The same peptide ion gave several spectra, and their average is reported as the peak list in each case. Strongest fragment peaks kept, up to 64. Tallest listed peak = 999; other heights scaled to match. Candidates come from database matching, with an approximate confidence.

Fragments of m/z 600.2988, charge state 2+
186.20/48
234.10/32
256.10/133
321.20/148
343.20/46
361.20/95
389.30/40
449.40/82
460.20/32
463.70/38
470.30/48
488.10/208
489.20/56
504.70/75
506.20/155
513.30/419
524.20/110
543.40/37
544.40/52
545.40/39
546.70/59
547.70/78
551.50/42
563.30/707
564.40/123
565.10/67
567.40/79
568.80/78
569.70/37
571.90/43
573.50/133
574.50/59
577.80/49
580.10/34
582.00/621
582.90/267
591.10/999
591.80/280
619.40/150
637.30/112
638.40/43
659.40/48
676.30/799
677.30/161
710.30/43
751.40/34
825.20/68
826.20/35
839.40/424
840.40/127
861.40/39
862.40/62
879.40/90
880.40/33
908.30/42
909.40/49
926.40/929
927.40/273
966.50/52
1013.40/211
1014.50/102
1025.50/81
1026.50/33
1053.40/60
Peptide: SSVSYINQSSK
Estimated confidence: very strong, 99%
Alternatives: none in contention
Chemical formula: C50H82N14O20 | Theoretical neutral mass: 1198.5830 Da | Species: Schizosaccharomyces pombe
Identified fragments: 234.10 y2+ | 256.10 b3-H2O+ | 321.20 y3+ | 343.20 b4-H2O+ | 361.20 b4+ | 449.40 y4+ | 463.70 y8++ | 506.20 b5-H2O+ | 513.30 y9++ | 524.20 b5+ | 563.30 y5+ | 564.40 y5+ M+1 | 591.10 parent-H2O++ | 637.30 b6+ | 638.40 b6+ M+1 | 659.40 y6-NH3+ | 676.30 y6+ | 677.30 y6+ M+1 | 751.40 b7+ | 839.40 y7+ | 840.40 y7+ M+1 | 861.40 b8-H2O+ | 862.40 b8-NH3+ | 879.40 b8+ | 880.40 b8+ M+1 | 909.40 y8-NH3+ | 926.40 y8+ | 927.40 y8+ M+1 | 966.50 b9+ | 1025.50 y9+ | 1026.50 y9+ M+1 | 1053.40 b10+

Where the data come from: Organism(s): Schizosaccharomyces pombe. Dissociation method: CID. MS2 resolution: low (0.5 m/z tolerance).